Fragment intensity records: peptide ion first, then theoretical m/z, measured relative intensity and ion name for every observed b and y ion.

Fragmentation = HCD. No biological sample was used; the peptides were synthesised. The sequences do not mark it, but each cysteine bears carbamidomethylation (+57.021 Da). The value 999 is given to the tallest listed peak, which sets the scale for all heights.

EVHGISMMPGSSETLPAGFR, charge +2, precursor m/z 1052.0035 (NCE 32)
<peaks>
m/z 175.12 (I 59) (y1)
m/z 322.19 (I 18) (y2)
m/z 366.18 (I 268) (b3)
m/z 379.21 (I 32) (y3)
m/z 423.20 (I 338) (b4)
m/z 450.25 (I 22) (y4)
m/z 536.28 (I 161) (b5)
m/z 547.30 (I 151) (y5)
m/z 623.31 (I 120) (b6)
m/z 660.38 (I 49) (y6)
m/z 754.36 (I 131) (b7)
m/z 761.43 (I 57) (y7)
m/z 885.40 (I 153) (b8)
m/z 891.41 (I 20) (b18^2)
m/z 937.95 (I 249) (y18^2)
m/z 977.51 (I 27) (y9)
m/z 1064.54 (I 17) (y10)
m/z 1121.56 (I 73) (y11)
m/z 1218.61 (I 999) (y12)
m/z 1349.65 (I 262) (y13)
m/z 1443.62 (I 16) (b14)
m/z 1480.69 (I 142) (y14)
m/z 1567.72 (I 465) (y15)
m/z 1680.81 (I 73) (y16)
m/z 1737.83 (I 237) (y17)
</peaks>

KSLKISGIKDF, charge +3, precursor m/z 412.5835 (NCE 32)
<peaks>
m/z 166.09 (I 604) (y1)
m/z 216.13 (I 39) (b2)
m/z 281.11 (I 302) (y2)
m/z 285.70 (I 50) (b5^2)
m/z 329.22 (I 390) (b3)
m/z 333.68 (I 54) (y6^2)
m/z 409.21 (I 999) (y3)
m/z 454.27 (I 321) (y8^2)
m/z 457.31 (I 442) (b4)
m/z 478.32 (I 55) (b9^2)
m/z 510.81 (I 42) (y9^2)
m/z 522.29 (I 155) (y4)
m/z 535.83 (I 44) (b10^2)
m/z 554.32 (I 336) (y10^2)
m/z 570.40 (I 36) (b5)
m/z 579.31 (I 392) (y5)
m/z 657.43 (I 20) (b6)
m/z 666.35 (I 932) (y6)
m/z 714.45 (I 50) (b7)
m/z 779.43 (I 379) (y7)
m/z 827.53 (I 164) (b8)
m/z 907.52 (I 212) (y8)
</peaks>

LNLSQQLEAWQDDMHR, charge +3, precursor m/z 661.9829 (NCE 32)
<peaks>
m/z 175.12 (I 207) (y1)
m/z 222.11 (I 11) (y3^2)
m/z 228.13 (I 999) (b2)
m/z 279.63 (I 22) (y4^2)
m/z 312.18 (I 130) (y2)
m/z 341.22 (I 115) (b3)
m/z 401.17 (I 20) (y6^2)
m/z 428.25 (I 20) (b4)
m/z 443.22 (I 207) (y3)
m/z 494.21 (I 63) (y7^2)
m/z 529.73 (I 63) (y8^2)
m/z 556.31 (I 32) (b5)
m/z 558.25 (I 191) (y4)
m/z 594.25 (I 46) (y9^2)
m/z 650.79 (I 74) (y10^2)
m/z 673.27 (I 378) (y5)
m/z 684.37 (I 55) (b6)
m/z 714.82 (I 65) (y11^2)
m/z 778.85 (I 37) (y12^2)
m/z 797.45 (I 24) (b7)
m/z 801.33 (I 470) (y6)
m/z 822.37 (I 223) (y13^2)
m/z 878.91 (I 121) (y14^2)
m/z 926.49 (I 17) (b8)
m/z 935.93 (I 69) (y15^2)
m/z 987.41 (I 430) (y7)
m/z 997.53 (I 30) (b9)
m/z 1058.45 (I 428) (y8)
m/z 1187.49 (I 325) (y9)
m/z 1300.57 (I 182) (y10)
m/z 1428.63 (I 68) (y11)
</peaks>